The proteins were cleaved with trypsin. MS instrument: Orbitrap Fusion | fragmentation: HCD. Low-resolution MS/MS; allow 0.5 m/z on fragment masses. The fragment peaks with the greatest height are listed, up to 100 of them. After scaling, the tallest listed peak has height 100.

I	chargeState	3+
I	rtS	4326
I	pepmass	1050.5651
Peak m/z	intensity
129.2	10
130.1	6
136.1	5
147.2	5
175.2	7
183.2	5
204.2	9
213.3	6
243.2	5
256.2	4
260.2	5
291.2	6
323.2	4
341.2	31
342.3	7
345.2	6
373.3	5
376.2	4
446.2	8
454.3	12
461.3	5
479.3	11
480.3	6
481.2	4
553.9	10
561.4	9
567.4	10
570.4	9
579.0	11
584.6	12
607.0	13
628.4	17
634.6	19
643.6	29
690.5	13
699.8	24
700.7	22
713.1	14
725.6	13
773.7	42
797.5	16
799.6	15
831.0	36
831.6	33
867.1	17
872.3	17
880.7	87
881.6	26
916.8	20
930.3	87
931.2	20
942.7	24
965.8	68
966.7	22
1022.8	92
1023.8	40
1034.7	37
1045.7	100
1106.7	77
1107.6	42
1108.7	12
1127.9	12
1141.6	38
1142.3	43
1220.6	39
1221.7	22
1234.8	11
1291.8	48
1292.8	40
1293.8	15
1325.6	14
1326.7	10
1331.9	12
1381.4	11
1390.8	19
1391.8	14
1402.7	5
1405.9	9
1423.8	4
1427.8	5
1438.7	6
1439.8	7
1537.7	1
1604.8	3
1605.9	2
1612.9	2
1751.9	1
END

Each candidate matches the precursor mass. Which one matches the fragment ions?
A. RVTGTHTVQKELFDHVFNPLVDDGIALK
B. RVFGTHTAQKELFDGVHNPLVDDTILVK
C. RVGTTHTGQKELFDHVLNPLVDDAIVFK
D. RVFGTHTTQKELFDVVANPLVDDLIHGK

RVFGTHTTQKELFDVVANPLVDDLIHGK, labeled D. Compare the matched b and y ions: 9 for A, 5 for B, 3 for C and 27 for D.

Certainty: confident
Fragment matches: 147.2 (y1), 204.2 (y2), 341.2 (y3), 454.3 (y4), 567.4 (y5), 797.5 (y7), 1106.7 (y10), 553.9 (y10^2+), 1220.6 (y11), 1291.8 (y12), 1390.8 (y13), 1604.8 (y15), 1751.9 (y16), 916.8 (y25^3+), 256.2 (b2), 561.4 (b5), 799.6 (b7), 643.6 (b11^2+), 699.8 (b12^2+), 773.7 (b13^2+), 831.0 (b14^2+), 880.7 (b15^2+), 930.3 (b16^2+), 1022.8 (b18^2+), 1127.9 (b20^2+), 1234.8 (b22^2+), 323.2 (y3-H2O), 1438.7 (y26-H2O^2+), 129.2 (a1 or y1-H2O), 965.8 (b17^2+ or y26^3+), 1107.6 (y10 isotope), 1221.7 (y11 isotope), 1292.8 (y12 isotope), 1391.8 (y13 isotope), 1605.9 (y15 isotope)